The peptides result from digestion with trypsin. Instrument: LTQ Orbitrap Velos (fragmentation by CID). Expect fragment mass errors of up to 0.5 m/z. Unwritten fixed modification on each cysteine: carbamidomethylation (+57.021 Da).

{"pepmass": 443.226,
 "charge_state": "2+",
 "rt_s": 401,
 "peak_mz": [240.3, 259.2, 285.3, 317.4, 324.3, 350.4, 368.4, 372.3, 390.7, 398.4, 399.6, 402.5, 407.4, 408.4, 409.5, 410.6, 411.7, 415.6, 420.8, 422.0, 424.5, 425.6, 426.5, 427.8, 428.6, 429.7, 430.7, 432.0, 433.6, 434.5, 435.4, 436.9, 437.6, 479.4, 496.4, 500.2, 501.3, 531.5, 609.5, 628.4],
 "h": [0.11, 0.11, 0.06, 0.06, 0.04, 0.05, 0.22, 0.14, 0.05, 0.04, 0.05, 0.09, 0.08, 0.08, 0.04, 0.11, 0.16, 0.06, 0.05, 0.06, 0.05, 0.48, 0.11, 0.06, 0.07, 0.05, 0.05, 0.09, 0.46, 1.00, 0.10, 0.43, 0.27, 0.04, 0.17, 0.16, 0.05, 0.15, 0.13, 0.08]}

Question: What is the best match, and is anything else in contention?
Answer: EM[Oxidation]LQQSK[Label:13C(6)]
Conf.: 0.99
Next best: none

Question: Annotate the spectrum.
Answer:
ion	m/z
precursor-H2O++	434.5
y(3)	368.4
y(4)	496.4
b(4)-H2O	500.2
b(3)-H2O	372.3
y(5)	609.5
y(2)	240.3
b(2)-H2O	259.2
b(5)-H2O	628.4
y(3)-H2O	350.4
y(4)-NH3	479.4

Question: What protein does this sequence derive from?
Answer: Heat shock protein HSP 90-alpha (HSP90AA1, P07900), residues 401 to 407 (other genes whose proteins hold it: 2).

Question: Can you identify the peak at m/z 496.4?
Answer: That peak, m/z 496.4, is y(4): the last 4 residues (QQSK), charge 1+.

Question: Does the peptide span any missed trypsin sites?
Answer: No missed sites.